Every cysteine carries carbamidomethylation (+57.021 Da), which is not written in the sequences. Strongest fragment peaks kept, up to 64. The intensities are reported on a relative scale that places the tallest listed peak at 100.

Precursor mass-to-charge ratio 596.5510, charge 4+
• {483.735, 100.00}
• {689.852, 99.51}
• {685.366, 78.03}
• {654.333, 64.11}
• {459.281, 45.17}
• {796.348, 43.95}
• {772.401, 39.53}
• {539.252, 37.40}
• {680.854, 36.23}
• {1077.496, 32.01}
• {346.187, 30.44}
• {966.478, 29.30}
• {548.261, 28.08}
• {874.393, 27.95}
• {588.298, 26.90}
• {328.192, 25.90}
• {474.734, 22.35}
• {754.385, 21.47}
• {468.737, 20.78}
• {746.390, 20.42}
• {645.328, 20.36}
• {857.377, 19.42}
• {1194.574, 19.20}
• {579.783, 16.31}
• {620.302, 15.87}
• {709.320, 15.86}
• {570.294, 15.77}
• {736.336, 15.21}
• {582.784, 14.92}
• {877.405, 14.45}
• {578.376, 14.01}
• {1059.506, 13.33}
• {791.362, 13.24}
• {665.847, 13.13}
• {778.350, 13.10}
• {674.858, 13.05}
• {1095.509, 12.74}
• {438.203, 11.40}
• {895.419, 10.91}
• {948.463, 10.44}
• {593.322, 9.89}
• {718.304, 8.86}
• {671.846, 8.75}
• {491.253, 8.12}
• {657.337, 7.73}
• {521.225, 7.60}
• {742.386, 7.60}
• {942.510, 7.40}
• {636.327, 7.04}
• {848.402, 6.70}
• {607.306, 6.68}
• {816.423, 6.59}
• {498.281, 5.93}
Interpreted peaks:
- y3 +GNR, 346.19
- y6 +PE[+23.9581]L, 709.32
- y7 +S, 796.35
- y8 +V, 895.42
- y9(2+) +A, 483.74
- y10 +E, 1095.51
- y10(2+), 548.26
- y11 +V, 1194.57
- y12(2+) +I, 654.33
- y13(2+) +A, 689.85
- y14(2+) +I, 746.39
- b3 +VDL, 328.19
- b4 +Y, 491.25
- b5 +E, 620.30
- b7 +NG, 791.36
- y7-18, 778.35
- y8-18, 877.41
- y9-18, 948.46
- y9-18(2+), 474.73
- y10-18, 1077.50
- y10-18(2+), 539.25
- y12-18(2+), 645.33
- y13-18(2+), 680.85
- y16-18(2+), 816.42
- b8-18, 874.39
- b10-17, 1059.51
- internal-DLYE, 521.23
Hits:
1. VDLYENGTIAIVEAVSPELGNR with an aluminium ion in place of three protons (+23.958 Da); the site is not settled	90%

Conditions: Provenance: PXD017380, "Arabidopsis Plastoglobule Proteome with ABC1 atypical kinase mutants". The sample comes from Arabidopsis thaliana. Sample details: strain: Col-0; time: 2.5 weeks growth; medium: soil, 16 hour photoperiod. Protease for the digest: trypsin. Instrument = Q Exactive.